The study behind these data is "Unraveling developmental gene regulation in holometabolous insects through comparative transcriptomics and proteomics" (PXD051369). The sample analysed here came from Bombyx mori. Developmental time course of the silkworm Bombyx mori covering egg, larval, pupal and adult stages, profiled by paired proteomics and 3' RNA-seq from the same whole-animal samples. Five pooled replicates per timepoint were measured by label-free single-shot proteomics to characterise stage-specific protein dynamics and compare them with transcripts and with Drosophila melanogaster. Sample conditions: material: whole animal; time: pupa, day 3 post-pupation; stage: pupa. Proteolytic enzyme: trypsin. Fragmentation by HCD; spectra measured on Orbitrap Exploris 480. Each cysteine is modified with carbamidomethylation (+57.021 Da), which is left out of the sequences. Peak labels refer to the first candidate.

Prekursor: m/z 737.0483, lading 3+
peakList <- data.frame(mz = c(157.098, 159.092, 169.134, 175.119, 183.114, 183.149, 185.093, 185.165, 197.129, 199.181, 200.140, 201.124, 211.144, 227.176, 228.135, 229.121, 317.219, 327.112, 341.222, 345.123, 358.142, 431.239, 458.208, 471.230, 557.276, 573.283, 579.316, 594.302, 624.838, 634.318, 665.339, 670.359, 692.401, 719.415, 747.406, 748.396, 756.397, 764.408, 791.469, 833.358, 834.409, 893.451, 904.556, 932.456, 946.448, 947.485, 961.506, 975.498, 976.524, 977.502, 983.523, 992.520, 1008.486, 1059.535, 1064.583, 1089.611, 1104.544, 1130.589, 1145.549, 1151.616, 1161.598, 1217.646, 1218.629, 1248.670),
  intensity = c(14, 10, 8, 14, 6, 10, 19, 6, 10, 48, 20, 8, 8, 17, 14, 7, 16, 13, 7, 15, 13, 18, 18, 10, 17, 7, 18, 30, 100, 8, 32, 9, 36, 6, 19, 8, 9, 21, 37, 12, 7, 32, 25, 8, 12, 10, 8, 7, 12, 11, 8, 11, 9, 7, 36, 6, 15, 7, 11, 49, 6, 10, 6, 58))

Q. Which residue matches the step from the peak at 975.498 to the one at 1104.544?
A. The match is glutamate (E): gap 129.046, residue mass 129.043.

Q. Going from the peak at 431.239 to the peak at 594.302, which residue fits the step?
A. Spacing 163.063 -> tyrosine (Y), residue mass 163.063.

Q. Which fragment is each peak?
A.
y1: 175.119
y4: 431.239
y5: 594.302
y6: 665.339
y7: 764.408
y8: 893.451
y9: 992.520
b5: 634.318
b6: 747.406
b8: 975.498
b9: 1104.544
a6: 719.415
PME internal: 358.142
LPME internal: 471.230

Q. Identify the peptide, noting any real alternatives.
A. DKNIYLPMELVEVAYGQAR, 99%
Probable second peptide in the scan: LLPSCLVLFDGLK, 2+, precursor 737.92. Ions: b2 227.176, y3 317.219, y5 579.316, y6 692.401, y7 791.469, y8 904.556, y9 1064.583, y10 1151.616, y11 1248.670